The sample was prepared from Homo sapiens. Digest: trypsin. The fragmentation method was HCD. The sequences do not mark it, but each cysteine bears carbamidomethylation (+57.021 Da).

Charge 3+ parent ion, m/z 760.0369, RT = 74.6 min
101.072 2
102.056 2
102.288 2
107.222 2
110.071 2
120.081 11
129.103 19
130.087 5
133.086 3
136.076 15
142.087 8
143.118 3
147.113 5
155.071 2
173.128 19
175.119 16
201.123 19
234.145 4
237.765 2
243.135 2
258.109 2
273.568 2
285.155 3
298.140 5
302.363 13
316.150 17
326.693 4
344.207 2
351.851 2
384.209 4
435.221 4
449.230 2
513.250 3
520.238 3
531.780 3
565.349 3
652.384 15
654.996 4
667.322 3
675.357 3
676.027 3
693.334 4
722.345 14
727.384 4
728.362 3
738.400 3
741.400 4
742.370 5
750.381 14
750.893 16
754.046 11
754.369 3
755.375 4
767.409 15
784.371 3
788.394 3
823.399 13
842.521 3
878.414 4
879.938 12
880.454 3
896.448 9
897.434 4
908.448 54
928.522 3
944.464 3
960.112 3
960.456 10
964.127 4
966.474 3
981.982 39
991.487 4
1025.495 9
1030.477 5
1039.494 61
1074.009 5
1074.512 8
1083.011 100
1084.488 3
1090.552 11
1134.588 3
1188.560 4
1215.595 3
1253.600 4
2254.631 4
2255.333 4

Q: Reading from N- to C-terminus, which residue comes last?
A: Arginine, symbol R.

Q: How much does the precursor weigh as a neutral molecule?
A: The expression (m/z − 1.00728) × 3 evaluates to 2277.089 Da.

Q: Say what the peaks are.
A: 1083.011 = y18++, 1039.494 = y17++, 908.448 = y15++, 981.982 = y16++, 201.123 = b2+, 173.128 = a2+, 316.150 = b3+, 175.119 = y1+, 767.409 = y6+, 136.076 = imm(Y), 652.384 = y5+, 750.381 = y6-NH3+, 722.345 = y18+++, 823.399 = y13++, 879.938 = y14++, 1090.552 = b10+, 754.046 = prec-H2O+++, 120.081 = imm(F), 1025.495 = y8+, 896.448 = y7+, 1074.512 = y18-NH3++, 1074.009 = y18-H2O++, 1030.477 = y17-H2O++, 298.140 = b3-H2O+, 326.693 = y5++, 1253.600 = b11+, 1188.560 = y9+, 693.334 = y17+++, 654.996 = y16+++, 384.209 = y6++, 991.487 = b9+, 565.349 = y4+, 754.369 = prec-NH3+++, 513.250 = y8++, 520.238 = b5+, 102.056 = imm(E)

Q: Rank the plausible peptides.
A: ISDFGLSRDVYEEDSYVKR
Estimated confidence: firm